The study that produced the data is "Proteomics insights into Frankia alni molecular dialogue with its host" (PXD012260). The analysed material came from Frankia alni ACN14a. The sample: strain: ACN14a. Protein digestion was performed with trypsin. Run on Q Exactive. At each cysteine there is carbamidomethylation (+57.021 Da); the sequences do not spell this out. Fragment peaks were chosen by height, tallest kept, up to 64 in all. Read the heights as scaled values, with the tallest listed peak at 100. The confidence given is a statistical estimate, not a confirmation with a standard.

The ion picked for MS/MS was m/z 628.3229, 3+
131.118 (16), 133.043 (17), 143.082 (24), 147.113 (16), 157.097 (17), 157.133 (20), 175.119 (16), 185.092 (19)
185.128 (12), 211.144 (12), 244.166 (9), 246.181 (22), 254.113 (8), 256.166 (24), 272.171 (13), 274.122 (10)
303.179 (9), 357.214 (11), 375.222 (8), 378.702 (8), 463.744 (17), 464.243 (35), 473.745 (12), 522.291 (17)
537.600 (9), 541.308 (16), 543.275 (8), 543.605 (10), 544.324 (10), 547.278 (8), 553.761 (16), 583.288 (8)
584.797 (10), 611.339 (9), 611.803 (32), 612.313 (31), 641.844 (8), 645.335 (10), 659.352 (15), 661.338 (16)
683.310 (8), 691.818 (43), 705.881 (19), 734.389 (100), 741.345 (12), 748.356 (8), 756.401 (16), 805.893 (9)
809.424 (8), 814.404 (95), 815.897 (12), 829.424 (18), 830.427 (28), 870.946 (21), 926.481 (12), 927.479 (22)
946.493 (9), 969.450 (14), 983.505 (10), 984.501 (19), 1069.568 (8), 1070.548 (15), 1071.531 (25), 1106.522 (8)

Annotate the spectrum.
y1 at 147.113; y2 at 246.181; y3 at 375.222; y4 at 522.291; y5 at 659.352; y9 at 1069.568; y11(2+) at 641.844; y13(2+) at 705.881; y14(2+) at 734.389; y15(3+) at 543.275; y16(2+) at 870.946; b2 at 143.082; b3 at 256.166; b9 at 814.404; y3-H2O at 357.214; y15-NH3(2+) at 805.893; Imm-C(cam) at 133.043; y15(3+)+i at 543.605

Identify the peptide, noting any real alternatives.
AALCGGAGRPEALHFEVK
ID confidence: 0.99